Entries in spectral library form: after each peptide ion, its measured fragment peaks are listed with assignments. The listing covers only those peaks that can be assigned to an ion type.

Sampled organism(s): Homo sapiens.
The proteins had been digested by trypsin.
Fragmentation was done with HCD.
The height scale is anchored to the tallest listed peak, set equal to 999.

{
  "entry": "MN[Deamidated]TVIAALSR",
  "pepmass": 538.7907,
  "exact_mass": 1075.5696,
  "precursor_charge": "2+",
  "peakList": [[173.13,33,"internal TV-CO"],[175.12,54,"y1"],[185.13,15,"internal IA"],[201.12,24,"internal TV"],[219.08,16,"a2"],[245.12,33,"y2-NH3"],[247.07,105,"b2"],[256.16,28,"internal IAA"],[262.15,62,"y2"],[320.13,35,"a3"],[330.11,327,"b3-H2O"],[348.12,246,"b3"],[358.21,18,"y3-NH3"],[375.23,73,"y3"],[419.19,13,"a4"],[429.18,222,"b4-H2O"],[446.27,198,"y4"],[447.19,95,"b4"],[517.31,546,"y5"],[529.78,28,"precursor-H2O²⁺"],[542.26,16,"b5-H2O"],[560.28,33,"b5"],[612.38,21,"y6-H2O"],[630.39,999,"y6"],[631.31,15,"b6"],[729.46,244,"y7"],[830.51,87,"y8"]]
}
How sure: high

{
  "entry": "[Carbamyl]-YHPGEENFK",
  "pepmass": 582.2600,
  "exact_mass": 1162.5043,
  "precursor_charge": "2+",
  "peakList": [[84.04,31,"imm(E-H2O)"],[84.08,83,"imm(K-NH3)"],[87.06,21,"imm(N)"],[102.06,22,"imm(E)"],[110.07,739,"imm(H)"],[120.08,99,"imm(F)"],[129.10,96,"y1-H2O"],[130.09,51,"y1-NH3"],[136.08,37,"imm(Y)"],[147.11,88,"y1"],[179.08,21,"a1"],[235.12,44,"internal HP"],[294.18,33,"y2"],[316.14,48,"a2"],[344.14,343,"b2"],[408.23,58,"y3"],[410.69,73,"y7²⁺"],[413.17,65,"internal PGEE"],[470.22,66,"y8-H2O²⁺"],[479.22,98,"y8²⁺"],[527.21,68,"internal PGEEN"],[537.27,49,"y4"],[573.75,28,"precursor-NH3²⁺"],[666.31,25,"y5"],[674.28,63,"internal PGEENF"],[723.33,94,"y6"],[802.37,48,"y7-H2O"],[803.36,78,"y7-NH3"],[820.38,999,"y7"],[870.34,34,"b7"]]
}
How sure: high

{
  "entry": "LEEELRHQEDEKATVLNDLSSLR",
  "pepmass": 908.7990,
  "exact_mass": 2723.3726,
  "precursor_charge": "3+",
  "peakList": [[110.07,295,"imm(H)"],[175.12,386,"y1"],[201.12,103,"internal TV"],[215.14,251,"a2"],[243.13,198,"b2"],[375.23,76,"y3"],[462.27,153,"y4"],[575.35,445,"y5"],[582.79,105,"b9²⁺"],[640.30,419,"b10²⁺"],[658.88,161,"y12²⁺"],[690.38,211,"y6"],[704.82,394,"b11²⁺"],[723.40,264,"y13²⁺"],[759.86,155,"b12-H2O²⁺"],[768.87,828,"b12²⁺"],[770.40,220,"b6"],[795.38,517,"b13-H2O²⁺"],[845.90,241,"b14-H2O²⁺"],[854.91,340,"b14²⁺"],[890.44,156,"b7-NH3"],[895.43,261,"b15-H2O²⁺"],[902.79,578,"precursor-H2O³⁺"],[904.44,511,"b15²⁺"],[917.50,999,"y8"],[960.99,238,"b16²⁺"],[977.99,83,"y17²⁺"],[1016.57,414,"y9"],[1035.52,138,"b8"],[1075.52,207,"b18²⁺"],[1117.62,853,"y10"],[1164.57,156,"b9"],[1188.66,780,"y11"],[1241.62,116,"y21²⁺"],[1275.65,51,"b22²⁺"],[1279.59,449,"b10"],[1408.62,156,"b11"]]
}
How sure: high

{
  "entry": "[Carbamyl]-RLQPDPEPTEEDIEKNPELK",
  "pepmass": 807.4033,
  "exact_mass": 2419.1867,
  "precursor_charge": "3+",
  "peakList": [[199.11,79,"internal PT"],[227.10,69,"internal PE"],[260.20,263,"y2"],[441.26,295,"b3"],[486.29,306,"y4"],[572.22,134,"internal PTEED"],[600.33,151,"y5"],[636.31,195,"b5-NH3"],[653.34,790,"b5"],[728.43,198,"y6"],[771.39,336,"y13²⁺"],[801.74,249,"precursor-NH3³⁺"],[862.41,174,"b7-NH3"],[879.43,999,"b7"],[884.44,205,"y15²⁺"],[1077.53,58,"b9"],[1085.58,169,"y9"],[1214.62,216,"y10"],[1343.67,81,"y11"],[1450.65,180,"b12"],[1541.77,196,"y13"],[1692.78,53,"b14"]]
}
How sure: high